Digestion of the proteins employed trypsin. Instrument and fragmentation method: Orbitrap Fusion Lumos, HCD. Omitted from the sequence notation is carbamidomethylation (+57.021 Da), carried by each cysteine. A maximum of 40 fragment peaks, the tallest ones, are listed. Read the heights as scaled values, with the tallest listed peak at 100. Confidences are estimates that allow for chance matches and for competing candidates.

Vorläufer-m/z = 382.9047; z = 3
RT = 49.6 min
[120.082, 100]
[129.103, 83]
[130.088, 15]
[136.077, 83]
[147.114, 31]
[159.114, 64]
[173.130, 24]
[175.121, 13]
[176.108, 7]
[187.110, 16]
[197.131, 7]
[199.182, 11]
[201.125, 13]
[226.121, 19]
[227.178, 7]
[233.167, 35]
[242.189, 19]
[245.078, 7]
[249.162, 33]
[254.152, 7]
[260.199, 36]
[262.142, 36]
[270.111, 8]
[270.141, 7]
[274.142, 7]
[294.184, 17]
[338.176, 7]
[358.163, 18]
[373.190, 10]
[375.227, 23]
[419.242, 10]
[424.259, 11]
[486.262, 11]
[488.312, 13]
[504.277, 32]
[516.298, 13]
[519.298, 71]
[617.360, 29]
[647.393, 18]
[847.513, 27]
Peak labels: 147.114 [y1 +K], 294.184 [y2 +F], 519.298 [y4 +PQ], 647.393 [y5 +K], 847.513 [y7 +SL], 424.259 [y7++], 201.125 [b2 +IS], 129.103 [y1-H2O], 130.088 [y1-NH3], 173.130 [a2], 274.142 [internal SVS], 373.190 [internal PQF], 120.082 [imm F]
Sequence: ISVSLKPQFK
Assignment confidence: very high
Modifications: none | Theoretical neutral mass: 1145.6808 Da | Precursor error: +9.9 ppm | Bond coverage: 6 of 9 | Precursor neutral mass: 1145.692 Da | Residues the ladder does not order: I1-S2, S4-L5, P7-Q8